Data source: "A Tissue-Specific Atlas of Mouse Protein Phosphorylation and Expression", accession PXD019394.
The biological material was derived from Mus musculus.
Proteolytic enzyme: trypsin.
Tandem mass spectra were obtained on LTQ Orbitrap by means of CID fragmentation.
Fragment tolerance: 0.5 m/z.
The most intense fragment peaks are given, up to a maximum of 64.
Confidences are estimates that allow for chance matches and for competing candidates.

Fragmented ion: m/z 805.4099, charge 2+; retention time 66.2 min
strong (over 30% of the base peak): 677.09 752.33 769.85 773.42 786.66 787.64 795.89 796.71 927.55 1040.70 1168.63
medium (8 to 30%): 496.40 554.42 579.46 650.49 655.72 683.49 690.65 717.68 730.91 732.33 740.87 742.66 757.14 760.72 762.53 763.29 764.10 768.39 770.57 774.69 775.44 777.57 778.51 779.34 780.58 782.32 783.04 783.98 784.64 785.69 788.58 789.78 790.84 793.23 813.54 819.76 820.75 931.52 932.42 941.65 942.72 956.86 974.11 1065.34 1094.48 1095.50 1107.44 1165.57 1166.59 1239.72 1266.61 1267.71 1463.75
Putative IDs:
1. WAIAQLNYAD(+57.02)M(+15.99)LK - 0.70
2. another sequence or form - 0.30
Assignments:
927.55 → y7
677.09 → y11^2
1040.70 → y8
1168.63 → y9
1239.72 → y10
650.49 → y5
780.58 → b7-NH3
1463.75 → b12
579.46 → y4
683.49 → b6
813.54 → y6